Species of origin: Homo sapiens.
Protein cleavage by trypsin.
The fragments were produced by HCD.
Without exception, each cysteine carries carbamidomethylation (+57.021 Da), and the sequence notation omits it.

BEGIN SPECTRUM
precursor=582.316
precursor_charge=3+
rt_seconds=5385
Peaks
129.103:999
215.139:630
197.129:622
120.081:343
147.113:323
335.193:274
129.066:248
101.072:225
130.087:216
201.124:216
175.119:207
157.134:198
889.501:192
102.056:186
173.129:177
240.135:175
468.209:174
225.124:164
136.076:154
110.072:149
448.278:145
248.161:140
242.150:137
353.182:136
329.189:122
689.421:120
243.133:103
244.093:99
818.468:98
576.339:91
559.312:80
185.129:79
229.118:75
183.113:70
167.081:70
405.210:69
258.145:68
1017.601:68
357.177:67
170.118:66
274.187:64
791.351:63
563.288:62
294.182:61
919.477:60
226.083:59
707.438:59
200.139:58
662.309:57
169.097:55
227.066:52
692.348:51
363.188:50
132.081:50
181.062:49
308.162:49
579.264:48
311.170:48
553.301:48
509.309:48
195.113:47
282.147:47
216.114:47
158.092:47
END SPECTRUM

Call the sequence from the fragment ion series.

The precursor's neutral mass is 1743.926 Da, given m/z 582.316 and charge 3+.

y ions in order from the C-terminus, measured from water plus a proton (19.018):
y1 147.113: +128.095 = K
y2 248.161: +101.048 = T
y3 335.193: +87.032 = S
y4 448.278: +113.085 = L/I
y5 576.339: +128.061 = Q
y6 689.421: +113.082 = L/I
y7 818.468: +129.047 = E
y8 889.501: +71.033 = A
y9 1017.601: +128.100 = K
Remainder from the last y ion to MH+: 727.33 = a gap that this step does not resolve

Together the steps give [727.33 Da]KAELQLSTK, with each open stretch written as its mass. I and L are not distinguished.

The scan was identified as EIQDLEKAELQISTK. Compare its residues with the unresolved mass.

727.33 Da is EIQDLE, whose residues add up to 727.339.
Peptide mass: 1743.925 Da (calculated).

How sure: 99%
Assignments: 129.103 y1-H2O+ | 215.139 a2+ | 147.113 y1+ | 335.193 y3+ | 101.072 imm. Q | 130.087 y1-NH3+ | 889.501 y8+ | 102.056 a1+ | 468.209 b4-H2O+ | 225.124 b2-H2O+ | 448.278 y4+ | 248.161 y2+ | 353.182 b3-H2O+ | 689.421 y6+ | 243.133 b2+ | 818.468 y7+ | 576.339 y5+ | 559.312 y5-NH3+ | 1017.601 y9+ | 357.177 IQD internal